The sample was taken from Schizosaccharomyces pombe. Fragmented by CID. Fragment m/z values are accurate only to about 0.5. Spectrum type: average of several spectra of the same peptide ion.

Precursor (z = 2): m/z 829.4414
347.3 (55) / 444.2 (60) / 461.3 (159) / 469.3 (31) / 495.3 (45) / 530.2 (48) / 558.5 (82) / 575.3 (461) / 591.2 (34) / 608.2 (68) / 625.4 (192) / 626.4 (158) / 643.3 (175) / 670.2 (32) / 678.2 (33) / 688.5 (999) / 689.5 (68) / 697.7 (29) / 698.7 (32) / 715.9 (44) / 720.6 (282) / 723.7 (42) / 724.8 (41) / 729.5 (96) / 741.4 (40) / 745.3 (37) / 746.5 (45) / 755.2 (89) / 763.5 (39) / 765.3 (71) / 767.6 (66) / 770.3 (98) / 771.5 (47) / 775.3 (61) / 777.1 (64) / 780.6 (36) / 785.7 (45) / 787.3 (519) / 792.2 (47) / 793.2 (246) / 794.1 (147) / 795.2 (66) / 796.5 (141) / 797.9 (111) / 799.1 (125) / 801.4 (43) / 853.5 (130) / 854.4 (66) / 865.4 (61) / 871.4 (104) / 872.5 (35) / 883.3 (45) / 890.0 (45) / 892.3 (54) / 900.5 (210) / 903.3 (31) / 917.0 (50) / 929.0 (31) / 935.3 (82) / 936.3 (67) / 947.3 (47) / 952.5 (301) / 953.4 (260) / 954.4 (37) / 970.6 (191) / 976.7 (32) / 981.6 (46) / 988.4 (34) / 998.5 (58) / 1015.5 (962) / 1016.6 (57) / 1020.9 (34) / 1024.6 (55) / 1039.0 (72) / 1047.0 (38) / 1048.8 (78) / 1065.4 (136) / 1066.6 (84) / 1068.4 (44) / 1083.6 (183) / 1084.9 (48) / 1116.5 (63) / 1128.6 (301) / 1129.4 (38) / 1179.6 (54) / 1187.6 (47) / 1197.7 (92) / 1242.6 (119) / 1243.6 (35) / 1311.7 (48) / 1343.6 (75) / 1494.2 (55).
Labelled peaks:
  347.3 y3 +AEK
  461.3 y4 +N
  575.3 y5 +N
  688.5 y6 +L
  787.3 y7 +V
  900.5 y8 +L
  1015.5 y9 +D
  1128.6 y10 +I
  1242.6 y11 +N
  1343.6 y12 +T
  729.5 y13^2 +N
  530.2 b5
  643.3 b6 +I
  871.4 b8 +DL
  970.6 b9 +V
  1083.6 b10 +L
  1197.7 b11 +N
  1311.7 b12 +N
  444.2 y4-NH3
  770.3 y7-NH3
  998.5 y9-NH3
  720.6 y13-H2O^2
  625.4 b6-H2O
  741.4 b7-NH3
  853.5 b8-H2O
  952.5 b9-H2O
  1179.6 b11-H2O
  689.5 y6 M+1
  872.5 b8 M+1
  1016.6 y9 M+1
  1129.4 y10 M+1
  1243.6 y11 M+1
Peptide candidates:
1) SLNTNIDLVLNNAEK (prob. 99%)
Modifications: none
Chemical formula: C70H120N20O26
Calculated monoisotopic mass: 1656.8683 Da
Bonds covered: 11 of 14
From protein: Pseudouridine-metabolizing bifunctional protein C1861.05 (SPBC1861.05, Q9USY1)
Location: 317-331
Species: Schizosaccharomyces pombe